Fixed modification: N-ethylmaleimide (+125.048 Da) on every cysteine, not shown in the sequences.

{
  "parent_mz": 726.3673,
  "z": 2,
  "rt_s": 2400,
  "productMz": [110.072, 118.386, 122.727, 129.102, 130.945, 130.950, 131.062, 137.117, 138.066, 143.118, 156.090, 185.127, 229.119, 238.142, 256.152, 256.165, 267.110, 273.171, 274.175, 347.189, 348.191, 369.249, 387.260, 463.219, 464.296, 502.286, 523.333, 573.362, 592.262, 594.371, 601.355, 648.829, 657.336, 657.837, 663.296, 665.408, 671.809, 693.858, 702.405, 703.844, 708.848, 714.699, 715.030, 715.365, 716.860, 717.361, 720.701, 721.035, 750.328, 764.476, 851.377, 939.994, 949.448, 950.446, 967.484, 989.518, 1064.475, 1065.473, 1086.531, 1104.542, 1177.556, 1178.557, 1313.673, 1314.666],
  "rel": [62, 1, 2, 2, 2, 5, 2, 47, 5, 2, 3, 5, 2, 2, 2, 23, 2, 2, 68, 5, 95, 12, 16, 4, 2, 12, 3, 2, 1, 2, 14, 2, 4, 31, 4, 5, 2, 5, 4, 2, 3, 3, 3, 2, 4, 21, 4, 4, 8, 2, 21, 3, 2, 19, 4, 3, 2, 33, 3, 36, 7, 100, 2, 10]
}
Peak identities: [(185.127, "y1 +R[Label:13C(6)15N(4)]"), (348.191, "y2 +Y"), (463.219, "y3 +D"), (592.262, "y4 +E"), (663.296, "y5 +A"), (750.328, "y6 +S"), (851.377, "y7 +T"), (950.446, "y8 +V"), (1065.473, "y9 +D"), (1178.557, "y10 +L"), (1314.666, "y11 +K[Label:13C(6)15N(2)]"), (657.837, "y11²⁺"), (274.175, "b2 +HK[Label:13C(6)15N(2)]"), (387.260, "b3 +L"), (502.286, "b4 +D"), (601.355, "b5 +V"), (702.405, "b6 +T"), (989.518, "b9 +SAE"), (1104.542, "b10 +D"), (648.829, "y11-H2O²⁺"), (256.165, "b2-H2O"), (369.249, "b3-H2O"), (1086.531, "b10-H2O"), (573.362, "a5"), (717.361, "p-H2O²⁺"), (229.119, "int LD"), (464.296, "int K[Label:13C(6)15N(2)]LDV"), (110.072, "imm(H)")]
Peptide call: HK[Label:13C(6)15N(2)]LDVTSAEDYR[Label:13C(6)15N(4)] 99%
Modifications: a heavy SILAC label on K2 and a heavy SILAC label on R12; Monoisotopic mass: 1450.7171 Da; Precursor error: +2.0 ppm; Observed mass: 1450.720 Da

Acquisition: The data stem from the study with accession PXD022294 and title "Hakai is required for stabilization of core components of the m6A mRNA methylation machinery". The sample analysed here came from Drosophila melanogaster. Enzyme used for proteolysis: trypsin. Instrument = Q Exactive Plus; fragmentation = HCD.